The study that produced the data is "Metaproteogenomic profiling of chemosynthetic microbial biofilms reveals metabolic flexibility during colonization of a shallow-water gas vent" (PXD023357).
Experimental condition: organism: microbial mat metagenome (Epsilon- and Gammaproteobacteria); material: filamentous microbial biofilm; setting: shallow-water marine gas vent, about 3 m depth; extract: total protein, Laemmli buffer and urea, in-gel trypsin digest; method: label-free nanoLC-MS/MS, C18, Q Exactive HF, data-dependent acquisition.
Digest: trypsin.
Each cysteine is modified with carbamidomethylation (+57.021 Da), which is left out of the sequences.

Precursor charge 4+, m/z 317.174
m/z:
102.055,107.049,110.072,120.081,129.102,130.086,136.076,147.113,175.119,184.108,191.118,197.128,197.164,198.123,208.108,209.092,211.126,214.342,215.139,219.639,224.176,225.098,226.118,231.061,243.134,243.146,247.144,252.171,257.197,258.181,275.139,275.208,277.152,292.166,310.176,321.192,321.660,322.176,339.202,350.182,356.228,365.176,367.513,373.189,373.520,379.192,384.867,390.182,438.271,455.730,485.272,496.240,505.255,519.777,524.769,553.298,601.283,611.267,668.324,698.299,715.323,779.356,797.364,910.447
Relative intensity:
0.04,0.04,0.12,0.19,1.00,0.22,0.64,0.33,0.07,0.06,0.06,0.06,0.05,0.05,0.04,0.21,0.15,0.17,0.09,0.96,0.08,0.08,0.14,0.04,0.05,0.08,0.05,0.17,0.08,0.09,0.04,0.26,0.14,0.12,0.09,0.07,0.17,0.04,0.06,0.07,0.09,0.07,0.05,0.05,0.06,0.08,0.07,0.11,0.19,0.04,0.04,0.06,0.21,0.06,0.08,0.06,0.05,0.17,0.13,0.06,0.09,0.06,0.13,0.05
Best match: INKLEDDYKK, probability 0.99
PTMs: none | Elemental formula: C56H92N14O19 | Calculated monoisotopic mass: 1264.6663 Da | Share of listed intensity explained: 64% | Bond coverage: 9 of 9 | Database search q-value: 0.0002 | Residues the ladder does not order: none
Interpreted peaks:
| m/z | ion |
|---|---|
| 102.055 | Imm-E |
| 129.102 | y1-H2O+ |
| 130.086 | y1-NH3+ |
| 136.076 | Imm-Y |
| 147.113 | y1+ |
| 211.126 | y3-NH3++ |
| 215.139 | LE-CO internal |
| 219.639 | y3++ |
| 231.061 | DD internal |
| 243.134 | LE internal |
| 243.146 | NK internal |
| 257.197 | y2-H2O+ |
| 258.181 | y2-NH3+ |
| 275.208 | y2+ |
| 277.152 | y4++ |
| 292.166 | YK internal |
| 339.202 | b3-NH3+ |
| 356.228 | b3+ |
| 384.867 | y9+++ |
| 390.182 | y6-H2O++ |
| 438.271 | y3+ |
| 455.730 | y7++ |
| 485.272 | NKLE internal |
| 496.240 | b8++ |
| 519.777 | y8++ |
| 553.298 | y4+ |
| 668.324 | y5+ |
| 779.356 | y6-H2O+ |
| 797.364 | y6+ |
| 910.447 | y7+ |